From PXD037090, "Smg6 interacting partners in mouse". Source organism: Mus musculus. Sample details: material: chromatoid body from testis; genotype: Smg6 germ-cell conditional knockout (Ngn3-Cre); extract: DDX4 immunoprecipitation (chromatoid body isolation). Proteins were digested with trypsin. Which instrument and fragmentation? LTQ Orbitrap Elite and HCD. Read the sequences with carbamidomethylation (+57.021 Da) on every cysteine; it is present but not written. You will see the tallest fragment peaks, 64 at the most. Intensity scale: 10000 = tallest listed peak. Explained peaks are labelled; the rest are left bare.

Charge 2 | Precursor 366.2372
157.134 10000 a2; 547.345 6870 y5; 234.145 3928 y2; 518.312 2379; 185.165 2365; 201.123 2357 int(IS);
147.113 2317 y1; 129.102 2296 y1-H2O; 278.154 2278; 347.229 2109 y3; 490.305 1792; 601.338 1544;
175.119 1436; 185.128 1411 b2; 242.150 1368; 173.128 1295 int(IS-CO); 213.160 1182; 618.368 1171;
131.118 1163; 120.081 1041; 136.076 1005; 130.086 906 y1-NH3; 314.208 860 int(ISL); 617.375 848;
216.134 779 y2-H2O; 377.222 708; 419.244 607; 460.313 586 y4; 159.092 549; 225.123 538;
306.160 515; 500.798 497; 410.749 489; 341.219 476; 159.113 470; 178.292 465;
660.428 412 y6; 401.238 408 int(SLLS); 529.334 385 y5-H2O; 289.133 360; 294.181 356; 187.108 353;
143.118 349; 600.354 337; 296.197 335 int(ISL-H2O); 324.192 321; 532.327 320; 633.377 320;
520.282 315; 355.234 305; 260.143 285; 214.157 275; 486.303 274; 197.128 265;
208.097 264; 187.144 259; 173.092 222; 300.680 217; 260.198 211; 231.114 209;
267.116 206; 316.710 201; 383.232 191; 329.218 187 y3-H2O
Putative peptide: AISLLSK
Estimated probability: 0.99
Also possible: none close
Molecular formula: C33H62N8O10; Calculated mass: 730.4589 Da; Precursor mass error: +1.3 ppm; Bond coverage: 6 of 6; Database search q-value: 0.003; Precursor neutral mass: 730.460 Da